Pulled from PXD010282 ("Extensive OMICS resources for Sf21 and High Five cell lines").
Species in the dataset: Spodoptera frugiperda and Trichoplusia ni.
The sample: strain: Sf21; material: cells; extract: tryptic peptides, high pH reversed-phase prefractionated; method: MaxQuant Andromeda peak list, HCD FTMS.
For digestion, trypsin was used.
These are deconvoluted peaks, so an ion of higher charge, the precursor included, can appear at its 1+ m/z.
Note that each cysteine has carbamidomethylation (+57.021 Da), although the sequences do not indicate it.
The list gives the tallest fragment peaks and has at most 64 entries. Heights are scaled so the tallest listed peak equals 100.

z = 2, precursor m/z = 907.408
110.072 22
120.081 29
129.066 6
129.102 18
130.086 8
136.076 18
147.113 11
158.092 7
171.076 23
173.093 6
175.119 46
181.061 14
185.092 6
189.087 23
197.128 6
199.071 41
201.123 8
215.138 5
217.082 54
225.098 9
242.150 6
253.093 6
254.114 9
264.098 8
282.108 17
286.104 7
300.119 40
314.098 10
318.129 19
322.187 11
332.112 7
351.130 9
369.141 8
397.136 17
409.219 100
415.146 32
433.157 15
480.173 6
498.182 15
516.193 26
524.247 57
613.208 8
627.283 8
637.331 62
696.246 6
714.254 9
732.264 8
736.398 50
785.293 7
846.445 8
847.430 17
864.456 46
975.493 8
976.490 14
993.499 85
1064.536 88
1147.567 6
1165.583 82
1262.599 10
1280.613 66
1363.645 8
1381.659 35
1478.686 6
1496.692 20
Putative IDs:
1. ESTDTDTAEQVIDSFR 0.99
Formula: C74H116N20O33
Backbone bonds with an ion: 14 of 15
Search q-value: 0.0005
Observed mass: 1812.801 Da
Residues whose order the peaks leave open: E1-S2
Peaks accounted for: 120.081 (imm(F)); 158.092 (y1-NH3); 173.093 (TA internal); 175.119 (y1); 189.087 (a2); 199.071 (b2-H2O); 217.082 (b2); 300.119 (b3-H2O); 314.098 (DTD-H2O internal); 318.129 (b3); 322.187 (y2); 332.112 (DTD internal); 409.219 (y3); 415.146 (b4-H2O); 433.157 (b4); 516.193 (b5-H2O); 524.247 (y4); 637.331 (y5); 732.264 (b7-H2O); 736.398 (y6); 846.445 (y7-H2O); 847.430 (y7-NH3); 864.456 (y7); 975.493 (y8-H2O); 993.499 (y8); 1064.536 (y9); 1147.567 (y10-H2O); 1165.583 (y10); 1262.599 (y11-H2O); 1280.613 (y11); 1363.645 (y12-H2O); 1381.659 (y12); 1478.686 (y13-H2O); 1496.692 (y13)